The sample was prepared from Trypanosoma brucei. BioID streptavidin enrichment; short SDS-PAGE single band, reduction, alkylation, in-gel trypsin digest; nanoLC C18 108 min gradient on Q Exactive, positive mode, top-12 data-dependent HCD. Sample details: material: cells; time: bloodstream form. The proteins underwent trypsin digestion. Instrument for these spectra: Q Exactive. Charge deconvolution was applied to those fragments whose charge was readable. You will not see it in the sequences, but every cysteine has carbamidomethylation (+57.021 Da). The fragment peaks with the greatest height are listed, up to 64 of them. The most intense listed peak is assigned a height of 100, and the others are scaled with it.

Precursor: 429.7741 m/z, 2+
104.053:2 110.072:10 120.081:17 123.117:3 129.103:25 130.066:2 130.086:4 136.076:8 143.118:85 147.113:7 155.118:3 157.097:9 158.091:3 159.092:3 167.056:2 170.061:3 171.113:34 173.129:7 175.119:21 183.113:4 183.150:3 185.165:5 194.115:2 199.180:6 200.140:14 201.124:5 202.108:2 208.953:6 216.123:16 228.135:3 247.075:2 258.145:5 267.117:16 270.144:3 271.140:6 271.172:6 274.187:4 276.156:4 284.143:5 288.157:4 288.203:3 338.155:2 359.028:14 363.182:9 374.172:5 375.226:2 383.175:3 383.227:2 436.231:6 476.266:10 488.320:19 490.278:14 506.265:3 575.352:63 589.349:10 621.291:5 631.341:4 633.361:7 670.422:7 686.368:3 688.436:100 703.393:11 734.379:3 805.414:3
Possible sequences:
1) AVLSSLIR (prob. 99%)
Modifications: none
Formula: C38H71N11O11
Intensity explained: 53%
Cleavages seen: 5 of 7
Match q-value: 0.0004
Peaks accounted for:
ion	m/z
y1+	175.119
y2+	288.203
y4+	488.320
y5+	575.352
y6+	688.436
b2+	171.113
y1-NH3+	158.091
y6-H2O+	670.422
a2+	143.118
int LS-CO	173.129
int LS-H2O	183.113
int LS	201.124
int LSS-H2O	270.144
int LSS	288.157